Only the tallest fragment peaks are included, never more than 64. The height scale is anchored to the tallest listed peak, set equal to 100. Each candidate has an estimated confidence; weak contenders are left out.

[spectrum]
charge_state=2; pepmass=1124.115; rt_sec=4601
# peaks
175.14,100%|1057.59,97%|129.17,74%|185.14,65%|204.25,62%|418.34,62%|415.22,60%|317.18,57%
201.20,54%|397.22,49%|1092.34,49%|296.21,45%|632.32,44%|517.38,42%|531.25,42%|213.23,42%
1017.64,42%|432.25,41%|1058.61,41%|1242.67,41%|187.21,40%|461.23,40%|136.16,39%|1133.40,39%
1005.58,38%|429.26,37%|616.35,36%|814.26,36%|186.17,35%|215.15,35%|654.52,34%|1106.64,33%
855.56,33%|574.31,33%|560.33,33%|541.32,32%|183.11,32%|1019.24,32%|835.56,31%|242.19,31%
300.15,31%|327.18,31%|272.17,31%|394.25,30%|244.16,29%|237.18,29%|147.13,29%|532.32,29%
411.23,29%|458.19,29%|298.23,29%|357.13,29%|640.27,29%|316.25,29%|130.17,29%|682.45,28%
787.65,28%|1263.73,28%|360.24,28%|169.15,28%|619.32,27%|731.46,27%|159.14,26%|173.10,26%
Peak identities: 147.13 y1; 204.25 y2; 317.18 y3; 418.34 y4; 517.38 y5; 632.32 y6; 731.46 y7; 1057.59 y10; 1242.67 y12; 835.56 y16^2; 201.20 b2; 415.22 b4; 1005.58 b9; 129.17 y1-H2O; 183.11 b2-H2O; 296.21 b3-H2O; 397.22 b4-H2O; 560.33 b5-H2O; 173.10 a2; 136.16 Y immonium; 1058.61 y10 isotope
Potential peptides:
* VTLTYLDQAGKPQTVDVTLGK, probability 0.99
Mods: none
Formula: C100H167N25O33
Calculated mass: 2246.2158 Da
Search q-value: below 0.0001
Source protein: Peptidase S1 and S6, chymotrypsin/Hap (MSMEG_5486, A0R3I6)
Residues: 421-441
Observed mass: 2246.215 Da
Order not fixed by the main ion series: V1-T2, L3-T4, L6-A9, G10-K11, P12-T14

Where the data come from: The specimen is from Mycolicibacterium smegmatis. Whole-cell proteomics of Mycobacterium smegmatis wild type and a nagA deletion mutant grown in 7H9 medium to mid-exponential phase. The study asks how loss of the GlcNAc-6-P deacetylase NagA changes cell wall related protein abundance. Recorded for this sample: material: whole cells; medium: Middlebrook 7H9; time: mid-exponential phase (OD600 0.8); genotype: wild type. The proteins were cleaved with trypsin. The instrument used was Orbitrap Fusion. Fragments were measured at unit resolution, so match them within 0.5 m/z.